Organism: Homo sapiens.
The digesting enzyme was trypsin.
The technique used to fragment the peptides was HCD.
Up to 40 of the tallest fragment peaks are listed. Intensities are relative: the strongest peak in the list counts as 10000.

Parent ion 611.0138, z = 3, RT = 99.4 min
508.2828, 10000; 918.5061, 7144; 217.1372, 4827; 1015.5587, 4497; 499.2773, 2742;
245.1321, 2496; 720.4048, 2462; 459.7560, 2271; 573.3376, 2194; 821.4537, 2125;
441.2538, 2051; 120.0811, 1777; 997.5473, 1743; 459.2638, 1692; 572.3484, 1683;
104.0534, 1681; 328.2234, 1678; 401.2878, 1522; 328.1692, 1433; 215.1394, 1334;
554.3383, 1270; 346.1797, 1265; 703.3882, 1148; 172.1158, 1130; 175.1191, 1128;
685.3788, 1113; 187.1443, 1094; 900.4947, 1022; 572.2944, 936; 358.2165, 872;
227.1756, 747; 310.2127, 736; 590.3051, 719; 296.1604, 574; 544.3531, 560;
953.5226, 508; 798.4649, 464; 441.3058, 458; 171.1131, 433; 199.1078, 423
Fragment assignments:
imm(M) 104.05
imm(F) 120.08
PT-CO internal 171.11
y1 175.12
LT-CO internal 187.14
PT internal 199.11
LT internal 215.14
a2 217.14
LL internal 227.18
b2 245.13
PPT internal 296.16
LTL-H2O internal 310.21
b3-H2O 328.17
LTL internal 328.22
b3 346.18
LLM internal 358.22
y3 401.29
b4-H2O 441.25
LTLL internal 441.31
b4 459.26
y8++ 459.76
y9-H2O++ 499.28
y9++ 508.28
a5 544.35
b5-H2O 554.34
b5 572.35
y5 573.34
b6-H2O 685.38
b6 703.39
y6 720.40
b7-H2O 798.46
y7 821.45
y8-H2O 900.49
y8 918.51
y9-H2O 997.55
y9 1015.56
Assignment: MLTLLMLPPTFGDLLR
Match confidence: almost certain
PTMs: none
Elemental formula: C85H143N19O21S2
Theoretical neutral mass: 1830.0147 Da
Bonds covered: 12 of 15
From protein: Cocaine esterase (CES2, O00748)
Protein's organism: Homo sapiens
Observed mass: 1830.020 Da